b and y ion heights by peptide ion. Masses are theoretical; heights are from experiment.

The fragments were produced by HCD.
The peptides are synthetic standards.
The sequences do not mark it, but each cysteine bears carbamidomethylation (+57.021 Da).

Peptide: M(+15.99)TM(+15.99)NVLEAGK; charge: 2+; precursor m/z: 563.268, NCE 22
(517.298) 100 "y5"
(275.171) 88 "y3"
(877.445) 85 "y8"
(404.214) 69 "y4"
(730.409) 62 "y7"
(204.134) 58 "y2"
(249.090) 50 "b2"
(609.237) 50 "b5"
(851.364) 27 "b7"
(616.366) 23 "y6"
(722.321) 23 "b6"
(922.401) 23 "b8"
(978.492) 23 "y9"
(396.126) 19 "b3"
(147.113) 12 "y1"
(439.226) 12 "y8^2"
(489.750) 12 "y9^2"
(510.169) 8 "b4"
(979.422) 8 "b9"

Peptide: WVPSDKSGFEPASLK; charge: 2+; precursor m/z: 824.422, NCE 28
(681.849) 100 "y13^2"
(1362.690) 18 "y13"
(935.483) 8 "y9"
(515.319) 7 "y5"
(286.155) 6 "b2"
(731.383) 3 "y14^2"
(1063.578) 3 "y10"
(147.113) 2 "y1"
(347.229) 2 "y3"
(589.806) 2 "y11^2"
(633.322) 2 "y12^2"
(1265.637) 2 "y12"
(260.197) 1 "y2"
(644.361) 1 "y6"
(1178.605) 1 "y11"

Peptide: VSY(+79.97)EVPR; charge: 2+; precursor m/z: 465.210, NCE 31
(830.344) 100 "y6"
(743.312) 48 "y5"
(272.172) 47 "y2"
(415.676) 36 "y6^2"
(500.283) 25 "y4"
(371.240) 16 "y3"
(187.108) 11 "b2"
(175.119) 8 "y1"
(559.180) 8 "b4"
(430.137) 2 "b3"

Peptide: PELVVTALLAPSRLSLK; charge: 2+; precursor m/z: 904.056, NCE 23
(800.499) 100 "y7"
(871.536) 85 "y8"
(984.620) 59 "y9"
(439.255) 44 "b4"
(1269.789) 44 "y12"
(823.492) 36 "b8"
(538.324) 35 "b5"
(1097.704) 34 "y10"
(340.187) 33 "b3"
(1007.614) 31 "b10"
(936.576) 30 "b9"
(791.009) 28 "y15^2"
(1368.857) 23 "y13"
(710.408) 21 "b7"
(1168.741) 21 "y11"
(227.103) 15 "b2"
(639.371) 12 "b6"
(147.113) 10 "y1"
(260.197) 10 "y2"
(734.466) 10 "y14^2"
(831.003) 8 "b16^2"
(347.229) 7 "y3"
(1661.000) 7 "b16"
(774.461) 6 "b15^2"

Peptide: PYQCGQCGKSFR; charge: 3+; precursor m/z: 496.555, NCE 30
(695.803) 100 "y11^2"
(550.242) 85 "y9^2"
(614.271) 57 "y10^2"
(754.366) 44 "y6"
(409.219) 43 "y3"
(594.336) 43 "y5"
(261.123) 36 "b2"
(939.447) 33 "y8"
(1099.477) 33 "y9"
(470.227) 28 "y8^2"
(175.119) 18 "y1"
(377.687) 16 "y6^2"
(389.182) 15 "b3"
(537.314) 11 "y4"
(549.213) 8 "b4"
(322.187) 7 "y2"
(882.425) 7 "y7"
(297.672) 2 "y5^2"
(734.293) 2 "b6"

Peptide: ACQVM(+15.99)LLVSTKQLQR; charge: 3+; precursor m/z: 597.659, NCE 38
(860.495) 100 "y7"
(959.563) 70 "y8"
(232.075) 43 "b2"
(544.320) 39 "y4"
(1072.647) 31 "y9"
(773.463) 26 "y6"
(672.415) 24 "y5"
(175.119) 22 "y1"
(416.262) 19 "y3"
(480.285) 19 "y8^2"
(1185.731) 17 "y10"
(430.751) 16 "y7^2"
(536.827) 15 "y9^2"
(360.134) 14 "b3"
(593.369) 12 "y10^2"
(303.178) 10 "y2"
(666.887) 8 "y11^2"
(336.711) 6 "y5^2"
(716.421) 5 "y12^2"
(387.235) 4 "y6^2"
(459.202) 4 "b4"
(606.237) 3 "b5"
(719.321) 2 "b6"
(780.451) 2 "y13^2"
(1332.767) 2 "y11"

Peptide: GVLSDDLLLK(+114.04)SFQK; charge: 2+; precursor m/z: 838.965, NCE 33
(864.494) 100 "y6"
(751.410) 85 "y5"
(977.578) 81 "y7"
(509.272) 78 "y4"
(1320.716) 67 "y10"
(1407.748) 58 "y11"
(1090.662) 27 "y8"
(157.097) 26 "b2"
(270.181) 26 "b3"
(1205.689) 26 "y9"
(422.240) 20 "y3"
(147.113) 19 "y1"
(700.351) 13 "b7"
(813.435) 13 "b8"
(275.171) 12 "y2"
(357.213) 12 "b4"
(1520.832) 12 "y12"
(587.267) 11 "b6"
(704.378) 6 "y11^2"
(760.920) 5 "y12^2"
(472.240) 4 "b5"
(926.519) 4 "b9"
(1168.657) 3 "b10"
(489.293) 2 "y7^2"

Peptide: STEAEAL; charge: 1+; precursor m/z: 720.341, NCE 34
(318.130) 100 "b3"
(389.167) 84 "b4"
(518.209) 61 "b5"
(132.102) 46 "y1"
(189.087) 43 "b2"
(589.246) 35 "b6"
(203.139) 25 "y2"
(332.182) 20 "y3"

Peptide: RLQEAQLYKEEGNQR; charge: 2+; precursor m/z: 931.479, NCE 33
(474.242) 100 "y4"
(175.119) 54 "y1"
(603.284) 51 "y5"
(527.294) 41 "b4"
(1335.665) 35 "y11"
(1259.674) 33 "b10"
(1388.717) 31 "b11"
(853.429) 28 "y14^2"
(1002.537) 25 "b8"
(1705.850) 22 "y14"
(732.327) 20 "y6"
(1023.485) 20 "y8"
(839.473) 18 "b7"
(598.331) 15 "b5"
(1130.632) 15 "b9"
(1687.840) 15 "b14"
(398.251) 14 "b3"
(303.178) 13 "y2"
(726.389) 13 "b6"
(1136.569) 13 "y9"
(1559.781) 12 "b13"
(1264.628) 10 "y10"